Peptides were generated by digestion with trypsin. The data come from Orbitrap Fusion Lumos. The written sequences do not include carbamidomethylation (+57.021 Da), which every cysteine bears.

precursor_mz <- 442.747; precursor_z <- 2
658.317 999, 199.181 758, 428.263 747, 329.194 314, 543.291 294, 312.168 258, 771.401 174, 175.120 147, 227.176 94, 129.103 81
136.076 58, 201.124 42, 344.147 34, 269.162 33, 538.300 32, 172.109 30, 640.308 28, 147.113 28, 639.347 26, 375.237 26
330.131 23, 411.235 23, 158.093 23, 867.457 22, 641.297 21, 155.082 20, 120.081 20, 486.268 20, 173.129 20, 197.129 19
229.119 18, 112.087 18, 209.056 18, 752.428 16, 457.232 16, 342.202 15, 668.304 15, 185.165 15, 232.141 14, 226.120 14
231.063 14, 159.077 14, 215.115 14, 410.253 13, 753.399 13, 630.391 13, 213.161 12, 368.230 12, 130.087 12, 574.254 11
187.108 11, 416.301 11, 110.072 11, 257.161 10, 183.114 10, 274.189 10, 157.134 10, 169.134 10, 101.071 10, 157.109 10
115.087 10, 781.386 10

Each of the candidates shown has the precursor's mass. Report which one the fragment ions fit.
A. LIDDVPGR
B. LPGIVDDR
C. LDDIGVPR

A, sequence LIDDVPGR.

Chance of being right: 99%
Interpreted peaks:
mz,ion
175.120,y(1)
232.141,y(2)
329.194,y(3)
428.263,y(4)
543.291,y(5)
658.317,y(6)
771.401,y(7)
227.176,b(2)
342.202,b(3)
457.232,b(4)
157.109,y(1)-H2O
158.093,y(1)-NH3
215.115,y(2)-NH3
312.168,y(3)-NH3
410.253,y(4)-H2O
411.235,y(4)-NH3
640.308,y(6)-H2O
641.297,y(6)-NH3
199.181,a(2)
155.082,int PG
169.134,int VP-CO
197.129,int VP
201.124,int ID-CO
229.119,int ID
231.063,int DD
330.131,int DDV
344.147,int IDD
112.087,immonium R-NH3